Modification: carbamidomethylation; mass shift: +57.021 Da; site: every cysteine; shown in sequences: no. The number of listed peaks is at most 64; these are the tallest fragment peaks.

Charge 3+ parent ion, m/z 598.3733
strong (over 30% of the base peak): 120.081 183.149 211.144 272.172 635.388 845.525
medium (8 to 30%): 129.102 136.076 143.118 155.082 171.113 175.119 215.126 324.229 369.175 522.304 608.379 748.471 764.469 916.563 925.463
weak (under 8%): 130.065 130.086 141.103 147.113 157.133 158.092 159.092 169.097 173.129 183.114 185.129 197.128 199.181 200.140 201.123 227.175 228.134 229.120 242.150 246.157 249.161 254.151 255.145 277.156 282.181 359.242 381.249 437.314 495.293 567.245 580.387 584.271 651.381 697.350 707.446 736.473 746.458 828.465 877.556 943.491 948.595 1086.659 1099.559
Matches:
1. PLLIGGGVGIAPLIYLAR | very high
Mods: none | Molecular formula: C86H145N21O20 | Calculated monoisotopic mass: 1792.0975 Da | Explained intensity: 62% | Backbone bonds with an ion: 14 of 17 | Order taken from the database: P1-L2
Interpreted peaks: y1 at 175.119, y2 at 246.157, y3 at 359.242, y4 at 522.304, y5 at 635.388, y6 at 748.471, y7 at 845.525, y8 at 916.563, b2 at 211.144, b3 at 324.229, b4 at 437.314, b7 at 608.379, b8 at 707.446, b9 at 764.469, b10 at 877.556, b11 at 948.595, y1-NH3 at 158.092, b9-H2O at 746.458, a2 at 183.149, a9 at 736.473, int(AP-CO) at 141.103, int(IG-CO) at 143.118, int(IA-CO) at 157.133, int(AP) at 169.097, int(IG) at 171.113, int(IA) at 185.129, int(LL-CO) at 199.181, int(LL) at 227.175, int(IGG) at 228.134, int(GIA) at 242.150, int(IY-CO) at 249.161, int(IY) at 277.156, int(IAP) at 282.181, imm Y at 136.076

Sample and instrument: Proteolytic enzyme: trypsin. Spectra were acquired by HCD fragmentation; the instrument was Q Exactive HF.